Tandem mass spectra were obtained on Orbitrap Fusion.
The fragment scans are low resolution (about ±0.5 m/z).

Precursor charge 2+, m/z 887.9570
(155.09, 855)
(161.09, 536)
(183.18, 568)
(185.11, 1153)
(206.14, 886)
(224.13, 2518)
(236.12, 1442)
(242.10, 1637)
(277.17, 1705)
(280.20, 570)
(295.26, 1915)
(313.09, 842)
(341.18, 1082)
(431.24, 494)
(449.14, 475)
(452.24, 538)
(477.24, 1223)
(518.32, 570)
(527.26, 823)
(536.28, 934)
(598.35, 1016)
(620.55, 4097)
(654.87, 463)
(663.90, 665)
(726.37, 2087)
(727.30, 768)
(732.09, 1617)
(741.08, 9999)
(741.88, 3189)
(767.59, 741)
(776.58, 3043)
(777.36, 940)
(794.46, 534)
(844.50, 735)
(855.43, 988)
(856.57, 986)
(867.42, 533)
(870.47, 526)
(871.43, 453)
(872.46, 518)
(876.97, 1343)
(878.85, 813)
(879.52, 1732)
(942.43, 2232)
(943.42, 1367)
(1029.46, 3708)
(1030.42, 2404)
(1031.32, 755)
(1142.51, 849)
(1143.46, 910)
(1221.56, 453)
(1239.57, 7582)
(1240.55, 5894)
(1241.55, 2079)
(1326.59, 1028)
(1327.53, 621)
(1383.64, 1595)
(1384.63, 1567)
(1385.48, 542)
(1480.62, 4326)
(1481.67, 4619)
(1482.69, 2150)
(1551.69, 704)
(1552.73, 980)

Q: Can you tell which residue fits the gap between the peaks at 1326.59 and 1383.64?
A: The two peaks differ by 57.05; this matches glycine (G), residue mass 57.02.

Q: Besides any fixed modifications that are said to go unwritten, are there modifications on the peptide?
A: Yes, a heavy SILAC label on K2 and a heavy SILAC label on R19.

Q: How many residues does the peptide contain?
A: The peptide is 19 residues long.

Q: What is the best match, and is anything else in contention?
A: SK[+8.0142]APGSPLSSEGAAGEGVR[+10.0083] (prob. 99%)

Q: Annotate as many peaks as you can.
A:
  185.11 y1
  341.18 y3
  527.26 y5
  598.35 y6
  726.37 y8
  855.43 y9
  942.43 y10
  1029.46 y11
  1142.51 y12
  1239.57 y13
  620.55 y13++
  1326.59 y14
  663.90 y14++
  1383.64 y15
  1480.62 y16
  741.08 y16++
  1551.69 y17
  776.58 y17++
  844.50 y18++
  224.13 b2
  295.26 b3
  449.14 b5
  536.28 b6
  452.24 y4-H2O
  1221.56 y13-H2O
  654.87 y14-H2O++
  767.59 y17-H2O++
  206.14 b2-H2O
  277.17 b3-H2O
  431.24 b5-H2O
  518.32 b6-H2O
  878.85 prec-H2O++
  727.30 y8 13C
  943.42 y10 13C
  1030.42 y11 13C
  1240.55 y13 13C
  1327.53 y14 13C
  1384.63 y15 13C
  1481.67 y16 13C

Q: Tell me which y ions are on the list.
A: y1, y3, y5, y6, y8, y9, y10, y11, y12, y13, y14, y15, y16, y17 and y18.

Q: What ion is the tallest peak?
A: The signal at m/z 741.08 is annotated y16++: the last 16 residues (PGSPLSSEGAAGEGVR), charge 2+.

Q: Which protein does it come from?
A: CapZ-interacting protein (RCSD1, Q6JBY9), residues 211 to 229.